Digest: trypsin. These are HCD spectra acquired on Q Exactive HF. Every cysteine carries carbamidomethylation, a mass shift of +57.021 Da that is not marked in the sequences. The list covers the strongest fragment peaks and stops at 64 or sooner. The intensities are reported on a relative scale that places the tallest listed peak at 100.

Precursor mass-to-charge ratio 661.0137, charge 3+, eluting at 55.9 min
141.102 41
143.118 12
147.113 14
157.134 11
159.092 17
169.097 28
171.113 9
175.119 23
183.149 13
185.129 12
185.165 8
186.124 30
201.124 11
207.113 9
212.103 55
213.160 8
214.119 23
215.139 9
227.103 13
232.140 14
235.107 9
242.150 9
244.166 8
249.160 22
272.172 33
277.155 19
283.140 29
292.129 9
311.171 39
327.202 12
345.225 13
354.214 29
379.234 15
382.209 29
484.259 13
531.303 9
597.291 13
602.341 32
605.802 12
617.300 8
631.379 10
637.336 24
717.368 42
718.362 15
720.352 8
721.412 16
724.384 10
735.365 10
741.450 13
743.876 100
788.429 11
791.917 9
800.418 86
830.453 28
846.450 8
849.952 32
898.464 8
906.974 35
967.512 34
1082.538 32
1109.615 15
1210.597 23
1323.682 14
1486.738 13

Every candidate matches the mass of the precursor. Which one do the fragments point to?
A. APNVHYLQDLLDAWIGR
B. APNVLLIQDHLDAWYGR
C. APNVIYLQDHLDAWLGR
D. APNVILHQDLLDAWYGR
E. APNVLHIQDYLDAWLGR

Answer C: APNVIYLQDHLDAWLGR. Matched b and y ions stand at 13 for A, 10 for B, 21 for C, 10 for D and 15 for E.

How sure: confident
Fragment assignments:
- a2, 141.102
- internal LG-CO, 143.118
- immonium W, 159.092
- b2, 169.097
- internal LG, 171.113
- y1, 175.119
- internal VI-CO, 185.165
- internal NV-CO, 186.124
- internal PN, 212.103
- internal VI, 213.160
- internal NV, 214.119
- y2, 232.140
- internal LQ, 242.150
- internal IY-CO, 249.160
- internal IY, 277.155
- b3, 283.140
- internal PNV, 311.171
- internal NVI, 327.202
- y3, 345.225
- a4, 354.214
- b4, 382.209
- y8²⁺, 484.259
- y4, 531.303
- y10-NH3²⁺, 597.291
- y5, 602.341
- y10²⁺, 605.802
- y16³⁺, 637.336
- y6, 717.368
- y12-NH3²⁺, 735.365
- y12²⁺, 743.876
- y13²⁺, 800.418
- y7, 830.453
- y14²⁺, 849.952
- y15-NH3²⁺, 898.464
- y15²⁺, 906.974
- y8, 967.512
- y9, 1082.538
- y10, 1210.597
- y11, 1323.682
- y12, 1486.738